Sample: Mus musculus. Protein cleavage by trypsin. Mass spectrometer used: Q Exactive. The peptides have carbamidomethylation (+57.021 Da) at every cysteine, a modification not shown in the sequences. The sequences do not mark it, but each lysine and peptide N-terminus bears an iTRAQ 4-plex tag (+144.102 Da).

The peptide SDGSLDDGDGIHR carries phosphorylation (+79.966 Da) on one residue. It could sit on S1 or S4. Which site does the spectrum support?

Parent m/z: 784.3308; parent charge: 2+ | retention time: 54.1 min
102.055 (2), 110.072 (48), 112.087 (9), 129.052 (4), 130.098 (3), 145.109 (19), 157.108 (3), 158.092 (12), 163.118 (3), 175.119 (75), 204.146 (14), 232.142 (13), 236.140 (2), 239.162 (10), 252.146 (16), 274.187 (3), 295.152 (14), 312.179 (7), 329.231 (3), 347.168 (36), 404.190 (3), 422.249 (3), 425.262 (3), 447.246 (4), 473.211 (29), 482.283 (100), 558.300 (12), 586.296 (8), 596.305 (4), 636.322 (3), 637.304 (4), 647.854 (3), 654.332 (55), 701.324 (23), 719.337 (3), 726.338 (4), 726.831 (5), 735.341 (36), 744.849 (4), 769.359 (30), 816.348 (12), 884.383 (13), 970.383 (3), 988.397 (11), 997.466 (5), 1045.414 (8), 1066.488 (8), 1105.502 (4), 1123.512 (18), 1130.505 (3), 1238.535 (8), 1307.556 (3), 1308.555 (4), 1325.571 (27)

ion(s): b(1) at 232.142, b(2) at 347.168 and b(3) at 404.190 | fits: S4 | does not fit: S1. The modification lies on S4, hence SDGS(+79.97)LDDGDGIHR.

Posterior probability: 99%
Peak labels:
mz,ion
110.072,imm(H)
112.087,imm(R-17)
145.109,intact tag
157.108,y(1)-18
158.092,y(1)-17
175.119,y(1)
204.146,a(1)
232.142,b(1)
295.152,y(2)-17
312.179,y(2)
347.168,b(2)
404.190,b(3)
425.262,y(3)
473.211,b(4)-98
482.283,y(4)
586.296,b(5)-98
636.322,y(6)-18
637.304,y(6)-17
654.332,y(6)
701.324,b(6)-98
735.341,precursor-98^2
769.359,y(7)
816.348,b(7)-98
884.383,y(8)
988.397,b(9)-98
997.466,y(9)
1045.414,b(10)-98
1066.488,y(10)-98
1123.512,y(11)-98
1238.535,y(12)-98